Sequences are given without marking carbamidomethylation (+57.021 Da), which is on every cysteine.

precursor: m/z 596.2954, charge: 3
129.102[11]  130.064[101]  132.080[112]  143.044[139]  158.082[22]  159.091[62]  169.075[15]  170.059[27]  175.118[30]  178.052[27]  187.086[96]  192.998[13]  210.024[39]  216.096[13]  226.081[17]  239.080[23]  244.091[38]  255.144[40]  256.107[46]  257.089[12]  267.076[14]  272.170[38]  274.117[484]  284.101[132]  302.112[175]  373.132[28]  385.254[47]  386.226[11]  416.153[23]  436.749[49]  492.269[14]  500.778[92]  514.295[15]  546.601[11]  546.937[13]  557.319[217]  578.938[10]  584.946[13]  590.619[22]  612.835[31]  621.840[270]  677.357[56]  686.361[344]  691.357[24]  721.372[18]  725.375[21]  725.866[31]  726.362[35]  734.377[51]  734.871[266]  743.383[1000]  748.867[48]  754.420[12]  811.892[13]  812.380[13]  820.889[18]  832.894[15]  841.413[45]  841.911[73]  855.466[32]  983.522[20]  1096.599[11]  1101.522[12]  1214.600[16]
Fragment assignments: 175.118 is y1, 272.170 is y2, 385.254 is y3, 514.295 is y4, 386.226 is y6++, 436.749 is y7++, 500.778 is y8++, 557.319 is y9++, 621.840 is y10++, 686.361 is y11++, 743.383 is y12++, 302.112 is b2, 416.153 is b3, 255.144 is y2-NH3, 754.420 is y6-NH3, 855.466 is y7-NH3, 983.522 is y8-NH3, 492.269 is y8-NH3++, 1096.599 is y9-NH3, 612.835 is y10-H2O++, 677.357 is y11-H2O++, 734.377 is y12-H2O++, 734.871 is y12-NH3++, 284.101 is b2-H2O, 274.117 is a2, 590.619 is precursor-NH3+++, 216.096 is int. NE-CO, 226.081 is int. NE-H2O, 244.091 is int. NE, 373.132 is int. NEE, 159.091 is imm(W)
Sequences that fit: {"DWNEELQTTRELPR": "near certain, 99%"}
PTMs: none; Elemental formula: C76H119N23O27; Monoisotopic mass: 1785.8646 Da; Observed mass: 1785.864 Da; Residues the ladder does not order: D1-W2, T9-R10

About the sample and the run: The study's record names Homo sapiens and Mus musculus. Protein digestion was performed with trypsin. For these measurements the instrument was Q Exactive.